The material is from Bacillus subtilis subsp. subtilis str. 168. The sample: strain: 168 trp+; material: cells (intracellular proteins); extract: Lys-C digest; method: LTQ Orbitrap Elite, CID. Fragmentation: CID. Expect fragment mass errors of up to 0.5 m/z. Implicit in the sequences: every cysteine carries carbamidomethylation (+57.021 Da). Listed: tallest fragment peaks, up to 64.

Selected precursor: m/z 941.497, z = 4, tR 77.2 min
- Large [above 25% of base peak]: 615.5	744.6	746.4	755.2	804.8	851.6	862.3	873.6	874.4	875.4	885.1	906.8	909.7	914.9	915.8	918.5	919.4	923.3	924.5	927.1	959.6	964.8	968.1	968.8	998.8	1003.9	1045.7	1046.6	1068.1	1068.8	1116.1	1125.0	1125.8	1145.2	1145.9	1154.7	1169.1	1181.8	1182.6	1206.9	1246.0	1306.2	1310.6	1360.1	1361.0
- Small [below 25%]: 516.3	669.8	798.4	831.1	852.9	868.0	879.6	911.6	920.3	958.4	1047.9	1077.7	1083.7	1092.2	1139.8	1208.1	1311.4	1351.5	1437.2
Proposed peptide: LN(+0.98)GGAMRVPTPNVSLVDLVAELNQEVTAEEVNAALK, probability 0.75; or LNGGAMRVPTPN(+0.98)VSLVDLVAELNQEVTAEEVNAALK, probability 0.10
These differ only in where the modification sits.
Precursor neutral mass: 3761.959 Da
Peak assignments, taking the likeliest candidate: 516.3 (y5), 615.5 (y6), 744.6 (y7), 755.2 (b15²⁺), 804.8 (b16²⁺), 862.3 (b17²⁺), 873.6 (y8), 879.6 (b9-H2O or y16²⁺), 918.5 (b18²⁺), 964.8 (y18²⁺), 968.1 (b19²⁺), 998.8 (b10), 1003.9 (b20²⁺), 1045.7 (y10), 1046.6 (y10 13C), 1068.1 (b21²⁺), 1077.7 (b11-H2O), 1125.0 (b22²⁺), 1181.8 (b23²⁺ or a12), 1246.0 (b24²⁺), 1310.6 (b25²⁺), 1360.1 (b26²⁺)